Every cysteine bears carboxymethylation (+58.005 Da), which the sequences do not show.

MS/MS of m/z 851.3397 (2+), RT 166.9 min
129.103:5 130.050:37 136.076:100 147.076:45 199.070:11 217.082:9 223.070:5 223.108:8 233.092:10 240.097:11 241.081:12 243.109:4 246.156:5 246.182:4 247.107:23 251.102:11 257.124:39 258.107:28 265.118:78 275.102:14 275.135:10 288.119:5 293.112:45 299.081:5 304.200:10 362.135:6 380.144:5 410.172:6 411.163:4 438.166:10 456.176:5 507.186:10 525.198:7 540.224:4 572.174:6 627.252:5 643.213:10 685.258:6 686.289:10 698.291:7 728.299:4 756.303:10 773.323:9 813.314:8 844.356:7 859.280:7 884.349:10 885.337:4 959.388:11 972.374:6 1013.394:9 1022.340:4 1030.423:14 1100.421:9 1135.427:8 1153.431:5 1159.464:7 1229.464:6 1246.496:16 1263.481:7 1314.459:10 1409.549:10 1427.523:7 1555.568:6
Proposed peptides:
1. EYYSEADASHCIQQ, probability 0.99
Mods: only the fixed ones
Molecular formula: C71H100N18O29S
Theoretical neutral mass: 1700.6624 Da
Share of listed intensity explained: 77%
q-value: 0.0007
Specificity: one end was not made by the enzyme
Ion assignments:
imm(Y): 136.076
a2: 265.118
b2: 293.112
y1: 147.076
y2-H2O: 257.124
y1-NH3: 130.050
y2-NH3: 258.107
y11: 1246.496
y9: 1030.423
b2-H2O: 275.102
y8: 959.388
SE-H2O internal: 199.070
YS internal: 251.102
YS-H2O internal: 233.092
y2: 275.135
y12: 1409.549
y6-NH3: 756.303
y5: 686.289
b11: 1314.459
b3-H2O: 438.166
y9-NH3: 1013.394
SE internal: 217.082
y6: 773.323
b10-H2O: 1135.427
YS-CO internal: 223.108
y10: 1159.464
y7: 844.356
b12: 1427.523
b4-H2O: 525.198
YSE-H2O internal: 362.135
y11-NH3: 1229.464
HC internal: 299.081
b3: 456.176
b10: 1153.431
SEA internal: 288.119
YSE internal: 380.144
HCIQ internal: 540.224
DASH internal: 411.163

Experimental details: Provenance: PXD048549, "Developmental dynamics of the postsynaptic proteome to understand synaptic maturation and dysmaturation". Organisms in this study: Callithrix jacchus and Mus musculus. Sample conditions: health: normal; time: adult; extract: postsynaptic density fraction. Proteins were proteolysed with trypsin. The spectra come from Q Exactive HF-X, and fragmentation was by HCD.